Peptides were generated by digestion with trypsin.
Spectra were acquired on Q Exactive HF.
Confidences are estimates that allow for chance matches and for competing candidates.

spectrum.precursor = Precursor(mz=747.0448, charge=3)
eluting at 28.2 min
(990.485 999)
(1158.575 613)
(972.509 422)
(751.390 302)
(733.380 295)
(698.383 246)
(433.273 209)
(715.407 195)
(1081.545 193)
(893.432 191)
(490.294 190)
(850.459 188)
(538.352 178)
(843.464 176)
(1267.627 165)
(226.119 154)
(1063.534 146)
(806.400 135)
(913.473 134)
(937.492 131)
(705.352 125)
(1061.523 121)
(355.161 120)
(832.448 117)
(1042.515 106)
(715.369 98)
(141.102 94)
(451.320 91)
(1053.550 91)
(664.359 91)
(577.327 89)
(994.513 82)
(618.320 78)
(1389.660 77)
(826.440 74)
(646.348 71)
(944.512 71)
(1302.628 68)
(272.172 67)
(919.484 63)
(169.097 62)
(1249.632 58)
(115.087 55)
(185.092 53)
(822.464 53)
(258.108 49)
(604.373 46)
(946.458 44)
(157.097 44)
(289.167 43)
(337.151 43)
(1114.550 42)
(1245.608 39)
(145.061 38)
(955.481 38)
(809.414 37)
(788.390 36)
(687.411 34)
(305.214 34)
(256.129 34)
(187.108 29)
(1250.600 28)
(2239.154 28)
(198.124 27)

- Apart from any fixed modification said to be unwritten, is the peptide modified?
  Yes. Modification entry: a TMTpro tag on the N-terminus.

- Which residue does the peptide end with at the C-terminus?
  R (arginine).

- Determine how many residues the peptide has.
  21 residues long.

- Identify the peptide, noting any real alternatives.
  #1 (+304.21)-QGSSSVSGSPAPSTSGTSTPR (almost certain, 99%)

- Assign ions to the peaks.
  141.102 [PA-CO internal], 145.061 [GS internal], 157.097 [SP-CO internal], 169.097 [PA internal], 185.092 [SP internal], 187.108 [SV internal], 256.129 [SPA internal], 272.172 [y2+], 305.214 [whole tag], 433.273 [b1+], 490.294 [b2+], 577.327 [b3+], 618.320 [y6+], 646.348 [b4-H2O+], 664.359 [b4+], 705.352 [y7+], 733.380 [b5-H2O+], 751.390 [b5+], 788.390 [y17++], 806.400 [y8+], 822.464 [a6+], 832.448 [b6-H2O+], 850.459 [b6+], 893.432 [y9+], 919.484 [b7-H2O+], 937.492 [b7+], 990.485 [y10+], 994.513 [b8+], 1053.550 [a9+], 1061.523 [y11+], 1063.534 [b9-H2O+], 1081.545 [b9+], 1158.575 [y12+], 1245.608 [y13+], 1249.632 [b11+], 1302.628 [y14+], 1389.660 [y15+]

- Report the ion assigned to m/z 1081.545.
  You are looking at b9+ at m/z 1081.545, which corresponds to the first 9 residues (QGSSSVSGS), charge 1+.

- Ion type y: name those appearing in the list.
  y2, y6, y7, y8, y9, y10, y11, y12, y13, y14, y15 and y17.

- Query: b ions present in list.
  b1, b2, b3, b4, b5, b6, b7, b8, b9 and b11.

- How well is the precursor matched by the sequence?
  A theoretical m/z of 747.0422 puts the error at +3.4 ppm.